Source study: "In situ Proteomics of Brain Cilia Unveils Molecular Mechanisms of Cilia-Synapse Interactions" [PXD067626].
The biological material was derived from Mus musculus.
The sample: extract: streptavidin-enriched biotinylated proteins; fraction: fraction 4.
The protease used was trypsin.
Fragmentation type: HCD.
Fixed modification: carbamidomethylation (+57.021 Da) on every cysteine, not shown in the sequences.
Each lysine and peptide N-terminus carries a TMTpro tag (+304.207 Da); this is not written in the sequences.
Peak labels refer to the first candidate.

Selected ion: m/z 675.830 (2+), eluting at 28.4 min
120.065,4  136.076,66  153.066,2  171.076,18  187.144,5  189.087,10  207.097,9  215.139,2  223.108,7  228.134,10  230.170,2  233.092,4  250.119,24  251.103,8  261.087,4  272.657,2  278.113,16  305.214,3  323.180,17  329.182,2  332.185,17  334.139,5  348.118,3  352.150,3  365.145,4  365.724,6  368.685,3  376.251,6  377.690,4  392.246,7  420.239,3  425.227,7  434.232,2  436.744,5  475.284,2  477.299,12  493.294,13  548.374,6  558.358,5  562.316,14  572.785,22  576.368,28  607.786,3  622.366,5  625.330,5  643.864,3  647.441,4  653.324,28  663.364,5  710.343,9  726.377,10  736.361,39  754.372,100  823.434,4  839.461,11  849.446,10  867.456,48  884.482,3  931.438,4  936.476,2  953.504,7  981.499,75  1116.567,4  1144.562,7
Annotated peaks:
mz,ion
120.065,y1
207.097,y2
392.246,b1
493.294,b2
653.324,b3
754.372,b4
867.456,b5
981.499,b6
1144.562,b7
189.087,y2-H2O
352.150,y3-H2O
475.284,b2-H2O
736.361,b4-H2O
849.446,b5-H2O
625.330,a3
726.377,a4
839.461,a5
953.504,a6
1116.567,a7
187.144,TI-CO internal
215.139,TI internal
223.108,YS-CO internal
228.134,IN internal
233.092,YS-H2O internal
250.119,NY-CO internal
251.103,YS internal
278.113,NY internal
329.182,TIN internal
365.145,NYS internal
136.076,Y immonium
305.214,tag ion
Candidate: STCTINYST
Estimated confidence: confident
Modifications: only the fixed ones; Calculated monoisotopic mass: 1349.6458 Da; Explained intensity: 70%; Bond coverage: 8 of 8; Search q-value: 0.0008; From protein: Alpha-aminoadipic semialdehyde dehydrogenase (Aldh7a1, Q9DBF1); Species: Mus musculus; Cleavage: one end was not made by the enzyme; Order not shown by the fragments: none